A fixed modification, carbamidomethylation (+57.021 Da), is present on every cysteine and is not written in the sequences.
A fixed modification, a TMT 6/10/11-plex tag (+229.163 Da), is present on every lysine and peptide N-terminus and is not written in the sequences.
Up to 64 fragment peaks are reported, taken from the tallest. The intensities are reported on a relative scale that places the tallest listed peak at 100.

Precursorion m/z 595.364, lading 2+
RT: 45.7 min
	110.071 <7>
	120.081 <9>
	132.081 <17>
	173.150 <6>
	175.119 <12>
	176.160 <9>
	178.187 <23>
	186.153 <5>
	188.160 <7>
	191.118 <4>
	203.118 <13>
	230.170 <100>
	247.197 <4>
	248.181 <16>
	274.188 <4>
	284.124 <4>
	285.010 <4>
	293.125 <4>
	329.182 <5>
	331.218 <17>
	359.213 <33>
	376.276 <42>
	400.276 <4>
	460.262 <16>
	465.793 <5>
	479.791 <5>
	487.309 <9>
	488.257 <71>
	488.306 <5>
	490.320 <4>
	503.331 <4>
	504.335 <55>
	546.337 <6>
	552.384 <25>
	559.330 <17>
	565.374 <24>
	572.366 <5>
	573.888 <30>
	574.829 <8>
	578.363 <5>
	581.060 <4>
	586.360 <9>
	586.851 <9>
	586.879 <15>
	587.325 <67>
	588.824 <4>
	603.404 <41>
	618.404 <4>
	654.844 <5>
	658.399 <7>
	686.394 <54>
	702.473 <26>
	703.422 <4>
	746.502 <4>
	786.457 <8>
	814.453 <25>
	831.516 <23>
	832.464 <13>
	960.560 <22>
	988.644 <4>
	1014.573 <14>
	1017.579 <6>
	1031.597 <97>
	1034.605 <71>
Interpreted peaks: 376.28 (y1 +K), 490.32 (y3 +GG), 603.40 (y4 +L), 702.47 (y5 +V), 831.52 (y6 +E), 359.21 (b1 +E), 488.26 (b2 +E), 587.33 (b3 +V), 814.45 (b6 +LGG), 331.22 (a1), 460.26 (a2), 559.33 (a3), 786.46 (a6), 586.36 (p-H2O++), 586.85 (p-NH3++), 230.17 (whole tag)
Proposed peptide: EEVLGGK
Est. probability: 60%
Not ruled out: EELVGGK - 10%
Two adjacent residues could be the other way round.

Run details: Material from Homo sapiens was analysed. The peptides result from digestion with trypsin. Fragmentation was carried out by HCD, with Q Exactive as the instrument.